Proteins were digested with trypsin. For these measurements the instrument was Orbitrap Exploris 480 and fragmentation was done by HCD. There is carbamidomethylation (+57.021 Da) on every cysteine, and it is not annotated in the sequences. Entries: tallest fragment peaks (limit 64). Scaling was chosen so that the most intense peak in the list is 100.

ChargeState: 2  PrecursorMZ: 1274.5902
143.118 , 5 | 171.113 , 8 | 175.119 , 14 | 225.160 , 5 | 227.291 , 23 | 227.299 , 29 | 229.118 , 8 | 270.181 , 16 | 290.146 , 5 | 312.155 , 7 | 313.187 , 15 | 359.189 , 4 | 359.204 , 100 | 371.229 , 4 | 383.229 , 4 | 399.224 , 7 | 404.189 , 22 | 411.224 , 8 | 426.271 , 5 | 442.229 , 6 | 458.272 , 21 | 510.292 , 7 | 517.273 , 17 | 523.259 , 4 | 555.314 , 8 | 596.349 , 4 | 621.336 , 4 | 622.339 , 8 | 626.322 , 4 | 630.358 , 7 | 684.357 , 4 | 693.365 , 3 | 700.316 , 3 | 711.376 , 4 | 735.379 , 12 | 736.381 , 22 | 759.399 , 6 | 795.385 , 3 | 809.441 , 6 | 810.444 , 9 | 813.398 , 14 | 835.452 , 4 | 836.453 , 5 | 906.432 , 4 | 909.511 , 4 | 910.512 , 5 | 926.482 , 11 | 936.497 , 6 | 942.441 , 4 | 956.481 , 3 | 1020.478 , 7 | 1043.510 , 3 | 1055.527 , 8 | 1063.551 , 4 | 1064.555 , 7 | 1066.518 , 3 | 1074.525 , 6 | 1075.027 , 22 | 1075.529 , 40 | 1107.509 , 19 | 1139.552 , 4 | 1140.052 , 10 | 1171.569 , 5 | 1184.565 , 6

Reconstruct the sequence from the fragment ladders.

The 2+ precursor ion, m/z 1274.5902, has neutral mass 2547.166 Da.

y ions in order from the C-terminus, measured from water plus a proton (19.018):
y1 175.119: +156.101 = R
y2 290.146: +115.027 = D
y3 404.189: +114.043 = N
y4 517.273: +113.084 = L/I
y5 630.358: +113.085 = L/I
y6 759.399: +129.041 = E
y7 906.432: +147.033 = M(+15.99)
y8 1020.478: +114.046 = N
y9 1107.509: +87.031 = S
Step from the last y ion to MH+: 1440.66 = unidentified residues

b fragments, read from the N-terminus, starting with one proton (1.007):
b(n) 313.187: +312.180 = unidentified residues
b(n) 426.271: +113.084 = L/I
b(n) 555.314: +129.043 = E
b(n) 684.357: +129.043 = E
b(n) 813.398: +129.041 = E
b(n) 926.482: +113.084 = L/I
b(n) 1055.527: +129.045 = E
b(n) 1184.565: +129.038 = E

The complement of y 1107.509 lies 257.11 from b 1184.565: a gap, perhaps A + W, or E + Q

These singly charged ions give only part of the sequence: <gap 312.180>LEEELEE<gap 257.11>SNM(ox)ELLNDR. L = Leu or Ile.

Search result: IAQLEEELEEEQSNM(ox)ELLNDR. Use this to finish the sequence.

312.180 Da is IAQ, whose residues add up to 312.180.
257.11 Da is EQ, whose residues add up to 257.101.
Whole peptide: calculated 2547.165 Da, measured 2547.166.

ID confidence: very high, 99%
Annotated peaks: 175.119 (y1), 290.146 (y2), 313.187 (b3), 404.189 (y3), 426.271 (b4), 442.229 (int(AQLE)), 517.273 (y4), 555.314 (b5), 630.358 (y5), 684.357 (b6), 759.399 (y6), 795.385 (b7-H2O), 813.398 (b7), 906.432 (y7), 926.482 (b8), 956.481 (y8-CH4SO), 1020.478 (y8), 1043.510 (y9-CH4SO), 1055.527 (b9), 1107.509 (y9), 1171.569 (y10-CH4SO), 1184.565 (b10)